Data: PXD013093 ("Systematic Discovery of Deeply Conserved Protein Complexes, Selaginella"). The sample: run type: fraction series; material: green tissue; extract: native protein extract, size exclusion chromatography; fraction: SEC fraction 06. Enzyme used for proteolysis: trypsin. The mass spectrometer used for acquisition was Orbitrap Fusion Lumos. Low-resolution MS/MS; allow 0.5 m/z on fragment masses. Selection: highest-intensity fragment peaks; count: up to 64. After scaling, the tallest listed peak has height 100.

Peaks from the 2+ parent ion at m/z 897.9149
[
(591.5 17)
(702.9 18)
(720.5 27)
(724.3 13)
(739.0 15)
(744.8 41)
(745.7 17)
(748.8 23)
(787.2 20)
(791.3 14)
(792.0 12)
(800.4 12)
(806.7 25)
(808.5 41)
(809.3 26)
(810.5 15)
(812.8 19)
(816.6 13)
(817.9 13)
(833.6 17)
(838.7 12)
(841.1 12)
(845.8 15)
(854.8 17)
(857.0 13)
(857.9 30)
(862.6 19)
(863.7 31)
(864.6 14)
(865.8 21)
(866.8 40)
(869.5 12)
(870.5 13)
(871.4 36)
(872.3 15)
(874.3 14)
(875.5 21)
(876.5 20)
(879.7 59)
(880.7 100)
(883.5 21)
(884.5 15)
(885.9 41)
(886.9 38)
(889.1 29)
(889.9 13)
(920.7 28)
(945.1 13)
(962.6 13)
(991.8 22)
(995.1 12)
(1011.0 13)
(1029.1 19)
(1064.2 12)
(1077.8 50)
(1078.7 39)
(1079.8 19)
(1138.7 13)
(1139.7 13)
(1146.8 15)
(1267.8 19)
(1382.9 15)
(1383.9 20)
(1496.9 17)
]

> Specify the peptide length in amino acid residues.
The peptide is 15 residues long.

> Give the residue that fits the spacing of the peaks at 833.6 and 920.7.
Spacing 87.1 -> serine (S), residue mass 87.0.

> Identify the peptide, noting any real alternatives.
WLLDEM[+15.9949]ASLESEAER 99%

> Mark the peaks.
y5 at 591.5 | y6 at 720.5 | y13^2 at 748.8 | y7 at 833.6 | b7 at 875.5 | p-H2O^2 at 889.1 | y8 at 920.7 | b8 at 962.6 | y9 at 991.8 | y10 at 1138.7 | y11 at 1267.8